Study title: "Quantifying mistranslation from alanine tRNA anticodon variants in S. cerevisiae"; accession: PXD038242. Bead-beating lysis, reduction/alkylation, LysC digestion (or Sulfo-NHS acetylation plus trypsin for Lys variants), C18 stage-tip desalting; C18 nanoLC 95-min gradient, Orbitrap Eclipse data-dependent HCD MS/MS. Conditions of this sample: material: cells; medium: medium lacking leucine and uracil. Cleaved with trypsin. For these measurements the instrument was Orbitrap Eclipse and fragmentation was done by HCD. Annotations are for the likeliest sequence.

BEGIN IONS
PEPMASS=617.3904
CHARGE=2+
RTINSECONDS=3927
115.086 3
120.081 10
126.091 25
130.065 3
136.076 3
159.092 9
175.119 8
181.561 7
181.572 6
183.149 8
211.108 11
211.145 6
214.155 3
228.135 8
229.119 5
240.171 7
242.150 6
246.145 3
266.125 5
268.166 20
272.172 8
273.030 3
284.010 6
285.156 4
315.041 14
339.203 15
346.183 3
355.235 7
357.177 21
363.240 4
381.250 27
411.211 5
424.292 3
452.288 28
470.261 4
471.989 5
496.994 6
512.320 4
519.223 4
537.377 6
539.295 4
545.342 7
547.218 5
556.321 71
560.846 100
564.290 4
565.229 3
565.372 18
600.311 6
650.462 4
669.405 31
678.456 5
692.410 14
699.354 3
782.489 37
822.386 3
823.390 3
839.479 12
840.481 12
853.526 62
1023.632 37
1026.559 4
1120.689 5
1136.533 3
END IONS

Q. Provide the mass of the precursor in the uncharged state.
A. Taking the proton mass 1.00728 off the m/z and then multiplying by 2 gives 1232.766 Da.

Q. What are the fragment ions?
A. y1 175.119, y3 346.183, y5 556.321, y6 669.405, y7 782.489, y8 853.526, y9 1023.632, y9^2 512.320, y10 1120.689, y10^2 560.846, b2 211.145, b3 381.250, b4 452.288, b5 565.372, b6 678.456, y5-17 539.295, b3-18 363.240, a2 183.149, a4 424.292, a5 537.377, a6 650.462, internal-K[Acetyl]A-28 214.155, internal-PK[Acetyl]-28 240.171, internal-K[Acetyl]A 242.150, internal-PK[Acetyl] 268.166, internal-IGN 285.156, internal-PK[Acetyl]A 339.203, internal-K[Acetyl]AL 355.235, immonium K(ac)-17 126.091

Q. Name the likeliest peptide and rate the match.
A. LPK[Acetyl]ALLPIGNR (99%)

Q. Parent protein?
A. Translation initiation factor eIF2B subunit gamma (GCD1, P09032), residues 64 to 74.